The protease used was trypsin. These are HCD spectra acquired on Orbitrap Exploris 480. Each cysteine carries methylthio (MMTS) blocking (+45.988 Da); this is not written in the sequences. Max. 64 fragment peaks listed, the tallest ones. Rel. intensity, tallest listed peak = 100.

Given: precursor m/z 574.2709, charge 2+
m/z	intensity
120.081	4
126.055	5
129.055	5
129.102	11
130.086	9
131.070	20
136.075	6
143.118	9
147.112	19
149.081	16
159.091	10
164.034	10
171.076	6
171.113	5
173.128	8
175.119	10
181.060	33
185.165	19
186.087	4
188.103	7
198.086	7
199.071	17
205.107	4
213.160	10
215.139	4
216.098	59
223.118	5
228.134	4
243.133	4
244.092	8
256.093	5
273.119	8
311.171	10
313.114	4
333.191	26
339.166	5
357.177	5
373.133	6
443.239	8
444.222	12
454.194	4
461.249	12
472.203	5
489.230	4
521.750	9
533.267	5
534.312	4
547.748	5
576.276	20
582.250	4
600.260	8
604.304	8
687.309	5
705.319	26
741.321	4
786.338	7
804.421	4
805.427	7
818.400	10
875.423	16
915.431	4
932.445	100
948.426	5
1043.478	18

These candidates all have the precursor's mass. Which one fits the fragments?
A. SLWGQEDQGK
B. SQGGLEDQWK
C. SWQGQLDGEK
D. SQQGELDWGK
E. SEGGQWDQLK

Candidate B. Matched b and y fragment ions: 2 for A, 10 for B, 1 for C, 3 for D and 1 for E.

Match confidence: 99%
What each peak is: 147.112: y1, 333.191: y2, 461.249: y3, 576.276: y4, 705.319: y5, 818.400: y6, 875.423: y7, 932.445: y8, 216.098: b2, 273.119: b3, 129.102: y1-H2O, 130.086: y1-NH3, 443.239: y3-H2O, 444.222: y3-NH3, 687.309: y5-H2O, 1043.478: y9-NH3, 521.750: y9-H2O++, 198.086: b2-H2O, 199.071: b2-NH3, 256.093: b3-NH3, 313.114: b4-NH3, 188.103: a2, 143.118: GL-CO internal, 171.113: GL internal, 186.087: QG internal, 215.139: LE-CO internal, 228.134: GGL internal, 243.133: LE internal, 244.092: DQ internal, 357.177: GGLE internal, 373.133: EDQ internal, 159.091: imm W